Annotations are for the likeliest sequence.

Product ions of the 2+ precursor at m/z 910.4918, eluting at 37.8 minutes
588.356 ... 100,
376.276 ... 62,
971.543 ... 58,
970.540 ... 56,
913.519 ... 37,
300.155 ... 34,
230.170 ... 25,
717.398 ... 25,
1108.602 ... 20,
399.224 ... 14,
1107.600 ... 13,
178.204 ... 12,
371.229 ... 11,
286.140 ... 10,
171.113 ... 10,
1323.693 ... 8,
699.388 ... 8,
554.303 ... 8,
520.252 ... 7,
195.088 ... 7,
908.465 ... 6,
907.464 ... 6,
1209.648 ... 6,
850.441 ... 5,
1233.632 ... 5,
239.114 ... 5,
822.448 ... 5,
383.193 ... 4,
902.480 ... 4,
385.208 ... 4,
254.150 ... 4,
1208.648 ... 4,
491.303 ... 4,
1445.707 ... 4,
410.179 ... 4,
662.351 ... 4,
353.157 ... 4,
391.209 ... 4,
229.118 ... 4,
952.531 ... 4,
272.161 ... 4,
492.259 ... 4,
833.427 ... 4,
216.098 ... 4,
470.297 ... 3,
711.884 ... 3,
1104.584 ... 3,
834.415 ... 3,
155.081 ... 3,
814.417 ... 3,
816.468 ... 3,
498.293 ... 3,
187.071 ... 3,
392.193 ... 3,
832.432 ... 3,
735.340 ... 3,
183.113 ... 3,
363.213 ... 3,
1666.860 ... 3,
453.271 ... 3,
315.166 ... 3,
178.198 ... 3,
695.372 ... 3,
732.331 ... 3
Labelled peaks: 155.081 [int. GP]; 171.113 [b2]; 187.071 [int. GE]; 195.088 [int. HG]; 216.098 [int. NT]; 229.118 [int. EV]; 230.170 [cleaved tag]; 239.114 [int. TH]; 254.150 [int. GPV]; 272.161 [a3]; 286.140 [int. GEV]; 300.155 [b3]; 315.166 [int. VNT]; 353.157 [int. NTH]; 371.229 [a4]; 376.276 [y1]; 383.193 [int. GPVE]; 385.208 [int. GEVV]; 391.209 [int. HGPV]; 399.224 [b4]; 410.179 [int. NTHG]; 470.297 [a5]; 491.303 [y2]; 498.293 [b5]; 554.303 [y8 2+]; 588.356 [y3]; 695.372 [b7-H2O]; 699.388 [y4-H2O]; 717.398 [y4]; 816.468 [y5]; 822.448 [a8]; 832.432 [b8-H2O]; 850.441 [b8]; 907.464 [b9]; 908.465 [b9 isotope]; 913.519 [y6]; 952.531 [y7-H2O]; 970.540 [y7]; 971.543 [y7 isotope]; 1107.600 [y8]; 1208.648 [y9]; 1209.648 [y9 isotope]
Leading candidate: LGEVVNTHGPVEPDK[TMT6plex] (0.99)
Mods: a TMT 6/10/11-plex tag on K15
Calculated mass: 1818.9679 Da
Matched intensity: 84%
Bond coverage: 13 of 14
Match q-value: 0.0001
Protein match: Glycylpeptide N-tetradecanoyltransferase 1 (Nmt1, O70310)
Location: 128-142
Measured neutral mass: 1818.969 Da
Residues the ladder does not order: L1-G2

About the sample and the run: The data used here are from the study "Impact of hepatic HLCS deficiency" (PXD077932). Sample organism: Mus musculus. Sample details: run type: fraction series; material: liver; genotype: Hlcs floxed; time: 24 h fasted; tmt mix: eGFP-injected control and iCre-injected Hlcs liver knockout; fraction: 9. The proteins underwent trypsin digestion. The fragmentation method was HCD, and the measurements were made on Orbitrap Fusion Lumos.